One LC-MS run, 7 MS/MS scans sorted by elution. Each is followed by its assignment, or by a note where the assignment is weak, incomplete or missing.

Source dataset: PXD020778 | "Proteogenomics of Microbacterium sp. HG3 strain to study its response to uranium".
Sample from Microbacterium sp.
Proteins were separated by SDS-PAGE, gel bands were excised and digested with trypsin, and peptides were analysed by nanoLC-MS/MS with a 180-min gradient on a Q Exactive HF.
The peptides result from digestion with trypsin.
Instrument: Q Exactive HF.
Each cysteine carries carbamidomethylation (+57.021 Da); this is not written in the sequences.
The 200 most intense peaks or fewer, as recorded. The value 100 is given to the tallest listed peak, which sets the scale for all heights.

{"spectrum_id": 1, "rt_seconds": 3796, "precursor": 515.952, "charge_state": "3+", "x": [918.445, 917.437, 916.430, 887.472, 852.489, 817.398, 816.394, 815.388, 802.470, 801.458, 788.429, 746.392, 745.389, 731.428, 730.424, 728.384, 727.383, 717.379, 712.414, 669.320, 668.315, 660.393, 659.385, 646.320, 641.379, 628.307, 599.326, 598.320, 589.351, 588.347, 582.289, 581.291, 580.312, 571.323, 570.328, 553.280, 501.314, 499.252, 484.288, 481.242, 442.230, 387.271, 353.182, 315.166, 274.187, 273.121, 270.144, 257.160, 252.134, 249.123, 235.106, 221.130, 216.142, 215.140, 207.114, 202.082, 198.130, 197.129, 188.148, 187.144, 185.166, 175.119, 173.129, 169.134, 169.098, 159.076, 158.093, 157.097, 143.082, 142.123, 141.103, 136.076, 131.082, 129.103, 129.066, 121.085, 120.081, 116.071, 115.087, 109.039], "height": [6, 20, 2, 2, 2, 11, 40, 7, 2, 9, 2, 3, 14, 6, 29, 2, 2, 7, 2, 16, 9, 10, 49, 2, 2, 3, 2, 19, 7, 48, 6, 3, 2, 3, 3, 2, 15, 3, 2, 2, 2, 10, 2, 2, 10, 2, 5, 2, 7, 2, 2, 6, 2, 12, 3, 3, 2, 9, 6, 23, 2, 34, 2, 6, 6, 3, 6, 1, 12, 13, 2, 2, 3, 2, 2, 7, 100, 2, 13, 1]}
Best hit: VPATTAGFAAASNLVR (confidence 99%)
Calculated mass: 1544.8311 Da; Neutral mass: 1544.834 Da; Order not fixed by the main ion series: V1-P2, A3-G7
Explained peaks:
- internal AA-CO, 115.087
- imm(F), 120.081
- imm(F) iso1, 121.085
- internal AG, 129.066
- internal AS-CO, 131.082
- internal PA-CO, 141.103
- internal AA, 143.082
- y1-NH3, 158.093
- internal AS, 159.076
- internal PA, 169.098
- a2, 169.134
- y1, 175.119
- b2, 197.129
- b2 iso1, 198.130
- internal SN, 202.082
- internal PAT-H2O, 252.134
- y2-NH3, 257.160
- internal PAT, 270.144
- internal ASN, 273.121
- y2, 274.187
- internal SNL, 315.166
- y3, 387.271
- internal PATTA, 442.230
- y4-NH3, 484.288
- internal PATTAG, 499.252
- y4, 501.314
- a7, 570.328
- y5-NH3, 571.323
- b7-H2O, 580.312
- y5, 588.347
- y5 iso1, 589.351
- b7, 598.320
- b7 iso1, 599.326
- y6-H2O, 641.379
- y6, 659.385
- y6 iso1, 660.393
- y7-H2O, 712.414
- b8-H2O, 727.383
- y7, 730.424
- y7 iso1, 731.428
- b8, 745.389
- b8 iso1, 746.392
- y8, 801.458

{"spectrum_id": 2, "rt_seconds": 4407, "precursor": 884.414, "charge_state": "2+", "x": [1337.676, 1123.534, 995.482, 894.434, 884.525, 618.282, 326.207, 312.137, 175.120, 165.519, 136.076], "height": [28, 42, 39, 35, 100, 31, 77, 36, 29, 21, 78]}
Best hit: SDPMTIQTYLGDEAAR (confidence 90%)
Calculated mass: 1766.8145 Da; Neutral mass: 1766.813 Da; Order not fixed by the main ion series: S1-M4, T5-I6, Y9-L10, G11-A15
Explained peaks:
- imm(Y), 136.076
- y1, 175.120
- y6, 618.282
- y8, 894.434
- y9, 995.482
- y10, 1123.534
- y12, 1337.676

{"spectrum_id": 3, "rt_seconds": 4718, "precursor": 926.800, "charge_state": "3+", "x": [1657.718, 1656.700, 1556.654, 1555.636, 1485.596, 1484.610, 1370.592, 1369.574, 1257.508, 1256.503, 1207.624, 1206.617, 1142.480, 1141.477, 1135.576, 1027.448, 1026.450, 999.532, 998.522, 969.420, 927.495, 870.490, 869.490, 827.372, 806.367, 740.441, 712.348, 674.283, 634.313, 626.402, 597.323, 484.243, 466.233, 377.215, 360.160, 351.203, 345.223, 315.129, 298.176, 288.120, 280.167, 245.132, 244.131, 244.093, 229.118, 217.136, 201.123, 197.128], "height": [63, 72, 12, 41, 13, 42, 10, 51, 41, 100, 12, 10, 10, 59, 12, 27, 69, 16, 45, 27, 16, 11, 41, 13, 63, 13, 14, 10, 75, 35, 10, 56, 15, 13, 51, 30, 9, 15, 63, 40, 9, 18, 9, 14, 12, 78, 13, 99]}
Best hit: MLDAGADKPLAFLNDAHEENPALGLR (confidence 90%)
Calculated mass: 2777.3807 Da; Neutral mass: 2777.378 Da; Order not fixed by the main ion series: M1-L2, A4-D7, K8-D15, P21-L23, G24-R26
Explained peaks:
- a2, 217.136
- internal DAG, 244.093
- b2, 245.132
- internal DAGA, 315.129
- y3, 345.223
- b3, 360.160
- y6, 626.402
- b7, 674.283
- y7, 740.441
- y8, 869.490
- y8 iso1, 870.490
- y9, 998.522
- y9 iso1, 999.532
- y10, 1135.576
- y11, 1206.617
- y11 iso1, 1207.624

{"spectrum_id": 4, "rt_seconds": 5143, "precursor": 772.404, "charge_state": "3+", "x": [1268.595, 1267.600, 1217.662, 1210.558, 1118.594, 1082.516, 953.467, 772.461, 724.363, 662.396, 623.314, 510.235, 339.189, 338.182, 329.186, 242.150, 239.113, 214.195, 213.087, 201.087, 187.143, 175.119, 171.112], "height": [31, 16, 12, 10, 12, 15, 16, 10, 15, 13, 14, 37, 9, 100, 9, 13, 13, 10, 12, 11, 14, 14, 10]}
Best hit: LGLGGAQIDSWWFPHRRYR (confidence 60%)
Neutral mass: 2314.190 Da
Explained peaks:
- b2, 171.112
- y1, 175.119
- y2, 338.182
- y8, 1217.662
- b12-NH3, 1267.600

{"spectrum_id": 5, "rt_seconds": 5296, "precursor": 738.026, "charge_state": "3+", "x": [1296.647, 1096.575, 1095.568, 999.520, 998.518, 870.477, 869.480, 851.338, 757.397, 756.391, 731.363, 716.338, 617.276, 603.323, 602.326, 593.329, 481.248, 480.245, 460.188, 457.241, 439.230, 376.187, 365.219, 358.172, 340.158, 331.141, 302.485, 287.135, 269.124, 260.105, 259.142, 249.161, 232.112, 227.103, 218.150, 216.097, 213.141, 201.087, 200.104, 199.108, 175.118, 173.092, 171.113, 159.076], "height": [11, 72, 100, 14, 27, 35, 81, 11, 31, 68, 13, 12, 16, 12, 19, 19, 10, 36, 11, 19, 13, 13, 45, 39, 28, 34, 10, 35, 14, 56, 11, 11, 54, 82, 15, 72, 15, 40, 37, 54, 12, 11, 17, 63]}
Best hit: SAGAAVCVAESNPELYLDFAK (confidence 99%)
Calculated mass: 2211.0518 Da; Neutral mass: 2211.056 Da; Order not fixed by the main ion series: S1-A2, A9-E10, S11-N12, A20-K21
Explained peaks:
- b2, 159.076
- internal AV, 171.113
- internal AE-CO, 173.092
- internal PE-CO, 199.108
- internal AGA, 200.104
- internal AE, 201.087
- b3, 216.097
- y2, 218.150
- internal PE, 227.103
- y4-NH3++, 232.112
- a4, 259.142
- internal VC, 260.105
- b4-H2O, 269.124
- b4, 287.135
- internal AVC, 331.141
- b5-H2O, 340.158
- b5, 358.172
- y3, 365.219
- internal LDF, 376.187
- b6-H2O, 439.230
- b6, 457.241
- internal CVAE, 460.188
- y4, 480.245
- y4 iso1, 481.248
- y5, 593.329
- b7, 617.276
- b8, 716.338
- internal PELYLD, 731.363
- y6, 756.391
- y6 iso1, 757.397
- y7, 869.480
- y7 iso1, 870.477
- y8, 998.518
- y8 iso1, 999.520
- y9, 1095.568
- y9 iso1, 1096.575
- y11, 1296.647

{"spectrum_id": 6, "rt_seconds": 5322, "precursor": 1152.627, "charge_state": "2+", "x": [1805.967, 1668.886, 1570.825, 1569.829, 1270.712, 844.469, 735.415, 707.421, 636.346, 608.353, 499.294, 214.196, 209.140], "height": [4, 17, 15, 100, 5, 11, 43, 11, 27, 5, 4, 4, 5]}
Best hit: GITNLHVPSDVIVDASMPALVR (confidence 60%)
Neutral mass: 2303.239 Da
Explained peaks:
- b5, 499.294
- a6, 608.353
- b6, 636.346
- a7, 707.421
- b7, 735.415
- y8, 844.469
- y12, 1270.712
- y15, 1569.829
- y15 iso1, 1570.825
- y16, 1668.886
- y17, 1805.967

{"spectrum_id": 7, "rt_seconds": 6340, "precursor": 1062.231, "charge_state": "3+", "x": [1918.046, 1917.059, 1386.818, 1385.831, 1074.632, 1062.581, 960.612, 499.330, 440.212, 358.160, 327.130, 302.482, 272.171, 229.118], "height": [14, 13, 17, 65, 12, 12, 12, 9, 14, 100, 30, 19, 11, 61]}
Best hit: LDEIPNDITGVTPASFEPTLDYVVVKVPR (confidence 90%)
Calculated mass: 3183.6703 Da; Neutral mass: 3183.671 Da; Order not fixed by the main ion series: L1-D2, I4-T12, P13-E17, P18-L20, D21-V25, K26-V27, P28-R29
Explained peaks:
- b2, 229.118
- y2, 272.171
- internal PND, 327.130
- b3, 358.160
- internal IPND, 440.212
- y4, 499.330
- y9, 1074.632
- y12, 1385.831
- y17, 1917.059